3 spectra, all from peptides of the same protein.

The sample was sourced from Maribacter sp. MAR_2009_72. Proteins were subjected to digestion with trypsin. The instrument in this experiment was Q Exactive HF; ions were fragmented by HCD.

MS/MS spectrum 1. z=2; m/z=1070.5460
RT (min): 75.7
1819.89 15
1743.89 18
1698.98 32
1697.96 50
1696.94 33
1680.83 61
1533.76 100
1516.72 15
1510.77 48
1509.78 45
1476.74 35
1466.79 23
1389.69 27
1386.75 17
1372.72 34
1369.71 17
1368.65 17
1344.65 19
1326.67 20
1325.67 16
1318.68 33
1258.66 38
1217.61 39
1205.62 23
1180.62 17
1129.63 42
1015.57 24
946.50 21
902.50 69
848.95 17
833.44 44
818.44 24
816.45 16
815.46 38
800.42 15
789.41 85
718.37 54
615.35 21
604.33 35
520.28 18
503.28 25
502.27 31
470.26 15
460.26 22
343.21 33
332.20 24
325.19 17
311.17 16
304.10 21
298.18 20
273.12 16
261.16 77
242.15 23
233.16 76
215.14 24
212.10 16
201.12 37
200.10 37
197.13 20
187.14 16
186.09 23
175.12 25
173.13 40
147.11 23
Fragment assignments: 147.11 -> y1, 503.28 -> y4, 604.33 -> y5, 718.37 -> y6, 789.41 -> y7, 902.50 -> y8, 1015.57 -> y9, 1129.63 -> y10, 1258.66 -> y11, 1389.69 -> y12, 1476.74 -> y13, 1533.76 -> y14, 1680.83 -> y15, 261.16 -> b2, 332.20 -> b3, 460.26 -> b4, 1516.72 -> y14-17, 233.16 -> a2, 186.09 -> internal AN, 200.10 -> internal AQ, 242.15 -> internal QL, 470.26 -> internal ENLL
ID: FIAQFGSMENLLANTDQLK (99%)

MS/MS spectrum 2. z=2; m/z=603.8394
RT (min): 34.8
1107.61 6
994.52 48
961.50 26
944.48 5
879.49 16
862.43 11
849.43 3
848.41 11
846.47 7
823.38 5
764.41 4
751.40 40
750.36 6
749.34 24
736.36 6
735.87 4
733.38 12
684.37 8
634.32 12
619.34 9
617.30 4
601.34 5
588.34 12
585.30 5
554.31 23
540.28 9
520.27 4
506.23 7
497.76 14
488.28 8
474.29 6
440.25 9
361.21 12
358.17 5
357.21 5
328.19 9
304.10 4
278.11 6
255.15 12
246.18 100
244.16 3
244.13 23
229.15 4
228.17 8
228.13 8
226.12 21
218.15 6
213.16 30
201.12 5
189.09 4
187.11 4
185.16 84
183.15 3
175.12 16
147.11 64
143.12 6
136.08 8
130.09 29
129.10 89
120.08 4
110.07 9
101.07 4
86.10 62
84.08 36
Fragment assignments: 147.11 -> y1, 246.18 -> y2, 361.21 -> y3, 474.29 -> y4, 588.34 -> y5, 751.40 -> y6, 879.49 -> y7, 440.25 -> y7^2, 994.52 -> y8, 497.76 -> y8^2, 1107.61 -> y9, 554.31 -> y9^2, 213.16 -> b2, 328.19 -> b3, 619.34 -> b5, 733.38 -> b6, 846.47 -> b7, 961.50 -> b8, 129.10 -> y1-18, 130.09 -> y1-17, 228.17 -> y2-18, 229.15 -> y2-17, 601.34 -> b5-18, 185.16 -> a2, 228.13 -> internal NI, 244.13 -> internal DK, 278.11 -> internal YN, 357.21 -> internal LDK, 506.23 -> internal YNID, 520.27 -> internal LDKY, 84.08 -> imm K-17, 86.10 -> imm L/I, 136.08 -> imm Y
ID: VLDKYNIDVK (99%)

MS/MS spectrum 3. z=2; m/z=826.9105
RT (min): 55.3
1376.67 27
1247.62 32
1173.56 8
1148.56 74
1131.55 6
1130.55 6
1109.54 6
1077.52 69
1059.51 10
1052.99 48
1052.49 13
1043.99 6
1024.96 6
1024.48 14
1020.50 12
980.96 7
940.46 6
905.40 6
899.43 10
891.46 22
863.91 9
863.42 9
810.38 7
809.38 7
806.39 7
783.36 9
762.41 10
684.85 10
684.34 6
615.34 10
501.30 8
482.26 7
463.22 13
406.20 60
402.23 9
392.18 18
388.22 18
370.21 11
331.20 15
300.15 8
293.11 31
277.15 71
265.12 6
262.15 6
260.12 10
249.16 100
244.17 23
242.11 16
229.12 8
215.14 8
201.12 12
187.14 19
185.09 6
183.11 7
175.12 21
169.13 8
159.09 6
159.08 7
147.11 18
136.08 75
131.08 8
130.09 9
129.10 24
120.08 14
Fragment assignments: 147.11 -> y1, 244.17 -> y2, 331.20 -> y3, 388.22 -> y4, 501.30 -> y5, 615.34 -> y6, 762.41 -> y7, 891.46 -> y8, 1020.50 -> y9, 1077.52 -> y10, 1148.56 -> y11, 1247.62 -> y12, 1376.67 -> y13, 277.15 -> b2, 406.20 -> b3, 129.10 -> y1-18, 130.09 -> y1-17, 370.21 -> y4-18, 1059.51 -> y10-18, 1130.55 -> y11-18, 249.16 -> a2, 185.09 -> internal SP, 201.12 -> internal EV-28, 229.12 -> internal EV, 242.11 -> internal GSP, 265.12 -> internal YE-28, 293.11 -> internal YE, 300.15 -> internal EVA, 392.18 -> internal YEV, 463.22 -> internal YEVA, 120.08 -> imm F, 136.08 -> imm Y, 1131.55 -> y11-18 isotope
ID: IYEVAGEEFNIGSPK (99%)

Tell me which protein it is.
DNA polymerase I (polA, A0ABY0USH3, Maribacter dokdonensis).

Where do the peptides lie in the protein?
FIAQFGSMENLLANTDQLK (209-227), VLDKYNIDVK (442-451), IYEVAGEEFNIGSPK (584-598).

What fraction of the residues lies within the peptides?
The protein has 944 residues and they cover 44 of them (5%).